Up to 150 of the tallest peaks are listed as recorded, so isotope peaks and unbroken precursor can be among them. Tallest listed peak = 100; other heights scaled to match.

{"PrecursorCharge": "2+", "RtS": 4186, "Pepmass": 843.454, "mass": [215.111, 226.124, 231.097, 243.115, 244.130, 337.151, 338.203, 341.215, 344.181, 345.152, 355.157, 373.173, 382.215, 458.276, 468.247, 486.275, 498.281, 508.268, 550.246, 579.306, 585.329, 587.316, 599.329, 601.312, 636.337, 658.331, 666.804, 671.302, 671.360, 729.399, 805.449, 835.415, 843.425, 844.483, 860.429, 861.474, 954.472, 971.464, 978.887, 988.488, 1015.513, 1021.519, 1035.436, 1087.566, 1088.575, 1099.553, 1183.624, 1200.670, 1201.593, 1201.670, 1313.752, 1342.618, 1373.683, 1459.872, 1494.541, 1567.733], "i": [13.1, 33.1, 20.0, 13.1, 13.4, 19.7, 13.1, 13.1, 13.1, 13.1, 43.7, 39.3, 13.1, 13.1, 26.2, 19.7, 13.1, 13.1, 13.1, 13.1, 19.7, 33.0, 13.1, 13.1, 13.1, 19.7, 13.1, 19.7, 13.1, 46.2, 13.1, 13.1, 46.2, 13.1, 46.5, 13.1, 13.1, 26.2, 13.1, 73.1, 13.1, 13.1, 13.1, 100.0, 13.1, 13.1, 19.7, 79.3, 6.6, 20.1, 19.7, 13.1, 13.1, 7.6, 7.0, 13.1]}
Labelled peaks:
587.316: y6
729.399: y8
860.429: y9
988.488: y10
1087.566: y11
1200.670: y12
1313.752: y13
244.130: b3
373.173: b4
599.329: b6
215.111: y2-17
971.464: y10-17
1183.624: y12-17
355.157: b4-18
468.247: b5-18
231.097: internal TE
341.215: internal IVQ
344.181: internal TEI
1088.575: y11 M+1
1201.670: y12 M+1
Plausible peptides:
* AATEIIVQMAAANGIGR [very high]
Molecular formula: C71H124N22O23S
Theoretical neutral mass: 1684.8930 Da
Explained intensity: 55%
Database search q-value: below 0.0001
Neutral mass: 1684.893 Da

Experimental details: Sample source (organism): Oncorhynchus mykiss. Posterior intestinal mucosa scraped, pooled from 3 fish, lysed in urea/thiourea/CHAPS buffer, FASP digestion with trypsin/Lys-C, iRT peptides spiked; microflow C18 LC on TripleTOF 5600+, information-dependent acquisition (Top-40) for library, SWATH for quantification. Recorded for this sample: material: posterior intestinal mucosa; treatment: mock exposure (sterile tryptic soya broth); time: 3 days post exposure; extract: FASP tryptic digest. Peptides were generated by digestion with trypsin. For these measurements the instrument was TripleTOF 5600.